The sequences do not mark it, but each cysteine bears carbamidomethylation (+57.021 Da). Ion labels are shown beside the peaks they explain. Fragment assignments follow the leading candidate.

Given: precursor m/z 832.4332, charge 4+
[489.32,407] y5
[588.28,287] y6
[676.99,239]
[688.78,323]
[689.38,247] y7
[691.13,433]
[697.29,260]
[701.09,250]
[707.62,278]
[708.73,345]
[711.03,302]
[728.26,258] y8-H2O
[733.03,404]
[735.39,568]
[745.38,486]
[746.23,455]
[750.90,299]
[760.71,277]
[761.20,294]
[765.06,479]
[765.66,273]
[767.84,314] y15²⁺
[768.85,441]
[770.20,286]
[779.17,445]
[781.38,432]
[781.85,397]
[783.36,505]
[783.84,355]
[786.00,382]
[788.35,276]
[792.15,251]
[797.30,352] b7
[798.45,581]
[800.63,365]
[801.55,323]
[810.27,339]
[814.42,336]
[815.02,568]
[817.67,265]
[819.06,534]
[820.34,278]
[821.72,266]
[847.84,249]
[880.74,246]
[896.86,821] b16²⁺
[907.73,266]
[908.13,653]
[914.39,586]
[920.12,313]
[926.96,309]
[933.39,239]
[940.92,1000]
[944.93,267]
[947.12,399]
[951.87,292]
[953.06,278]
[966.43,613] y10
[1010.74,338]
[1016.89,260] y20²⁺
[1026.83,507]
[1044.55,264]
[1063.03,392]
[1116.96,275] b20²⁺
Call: ITPTQQQQQIQLDAQAAQQLQYGGTVGTVGR (very likely, 90%)
Mods: none
Formula: C141H232N44O49
Bonds covered: 8 of 30
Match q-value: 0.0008
Source protein: Toll-interacting protein (Tollip, Q9QZ06)
Taxon: Mus musculus
Observed mass: 3325.704 Da
Stretches of unproven order: I1-Q7, Q8-Q11, L12-A16, A17-L20, Y22-G24, G27-R31

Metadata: The sample is from Mus musculus. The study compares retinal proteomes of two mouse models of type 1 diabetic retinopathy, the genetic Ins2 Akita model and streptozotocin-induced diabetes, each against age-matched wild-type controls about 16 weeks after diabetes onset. The sample: material: retina. The peptides result from digestion with trypsin. The measurements used Orbitrap Eclipse as the mass spectrometer and CID for fragmentation. Fragments were measured at unit resolution, so match them within 0.5 m/z.